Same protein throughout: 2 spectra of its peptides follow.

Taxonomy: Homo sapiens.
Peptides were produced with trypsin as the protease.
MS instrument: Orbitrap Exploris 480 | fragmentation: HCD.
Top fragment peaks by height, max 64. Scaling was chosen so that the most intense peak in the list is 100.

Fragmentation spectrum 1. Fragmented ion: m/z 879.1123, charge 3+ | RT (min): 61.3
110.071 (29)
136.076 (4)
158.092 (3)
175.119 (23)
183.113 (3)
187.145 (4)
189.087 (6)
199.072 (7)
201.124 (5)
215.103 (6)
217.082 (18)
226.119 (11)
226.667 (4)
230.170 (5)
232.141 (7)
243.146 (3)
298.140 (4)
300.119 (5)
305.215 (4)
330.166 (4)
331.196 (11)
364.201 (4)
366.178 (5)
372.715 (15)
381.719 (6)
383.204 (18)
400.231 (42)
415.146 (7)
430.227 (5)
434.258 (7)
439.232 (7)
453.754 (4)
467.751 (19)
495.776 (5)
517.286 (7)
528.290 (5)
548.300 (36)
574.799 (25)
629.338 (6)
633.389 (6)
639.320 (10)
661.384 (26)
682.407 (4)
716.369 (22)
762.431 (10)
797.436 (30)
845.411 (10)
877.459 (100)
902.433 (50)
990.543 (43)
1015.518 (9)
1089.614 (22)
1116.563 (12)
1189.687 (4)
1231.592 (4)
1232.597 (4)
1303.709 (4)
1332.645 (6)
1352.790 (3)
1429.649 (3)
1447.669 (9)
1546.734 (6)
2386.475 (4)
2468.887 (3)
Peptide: (tmtpro)-ENLTDLVVDTDTLGESTQPQR
Confidence: 0.99
Interpreted peaks: b5 (877.459) | y8 (902.433) | b6 (990.543) | y3 (400.231) | b2 (548.300) | b3 (661.384) | y1 (175.119) | y6 (716.369) | b7 (1089.614) | internal TD (217.082) | y3-NH3 (383.204) | y10 (1116.563) | internal QP (226.119) | b4 (762.431) | y7 (845.411) | y13 (1447.669) | y9 (1015.518) | internal TD-H2O (199.072) | b1 (434.258) | internal ST (189.087) | y12 (1332.645) | a3 (633.389) | y5 (629.338) | internal VD (215.103) | y14 (1546.734) | y4 (528.290) | tag ion (305.215) | y11 M+1 (1232.597) | internal LTD (330.166) | y11 (1231.592) | b9 (1303.709) | y13-H2O (1429.649) | y1-NH3 (158.092)

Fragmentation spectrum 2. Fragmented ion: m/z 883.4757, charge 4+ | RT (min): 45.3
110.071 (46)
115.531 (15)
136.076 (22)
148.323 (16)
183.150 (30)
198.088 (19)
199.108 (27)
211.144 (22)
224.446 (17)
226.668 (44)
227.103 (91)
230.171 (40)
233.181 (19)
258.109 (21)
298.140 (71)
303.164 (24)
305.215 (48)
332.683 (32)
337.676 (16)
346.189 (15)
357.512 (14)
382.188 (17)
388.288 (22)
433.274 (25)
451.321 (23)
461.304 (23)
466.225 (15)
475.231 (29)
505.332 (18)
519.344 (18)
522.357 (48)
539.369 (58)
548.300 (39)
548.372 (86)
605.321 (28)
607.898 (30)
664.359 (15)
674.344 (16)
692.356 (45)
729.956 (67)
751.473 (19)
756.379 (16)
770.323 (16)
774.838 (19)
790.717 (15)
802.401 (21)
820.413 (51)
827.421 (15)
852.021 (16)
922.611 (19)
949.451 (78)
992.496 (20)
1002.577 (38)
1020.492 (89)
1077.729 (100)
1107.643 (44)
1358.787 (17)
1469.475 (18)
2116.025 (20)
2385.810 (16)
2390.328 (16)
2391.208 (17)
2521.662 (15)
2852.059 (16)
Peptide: (tmtpro)-QDGSQEAPEAPLSSELEPFHPK(tmtpro)PK(tmtpro)
Confidence: 0.99
Interpreted peaks: y4 (1077.729) | internal PE (227.103) | b7 (1020.492) | y2 (548.372) | b6 (949.451) | internal EAP (298.140) | y7^2+ (729.956) | y4^2+ (539.369) | b5 (820.413) | tag ion (305.215) | immonium H (110.071) | b4 (692.356) | y14^2+ (1107.643) | b2 (548.300) | y12^2+ (1002.577) | y5^2+ (607.898) | internal PL-CO (183.150) | b3 (605.321) | internal PE-CO (199.108) | b1 (433.274) | y1 (451.321) | internal PL (211.144) | b5-H2O (802.401) | internal QE (258.109) | a7 (992.496) | internal PFH (382.188) | b4-H2O (674.344) | a4 (664.359)

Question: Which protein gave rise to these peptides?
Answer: Mediator of DNA damage checkpoint protein 1 (MDC1, Q14676).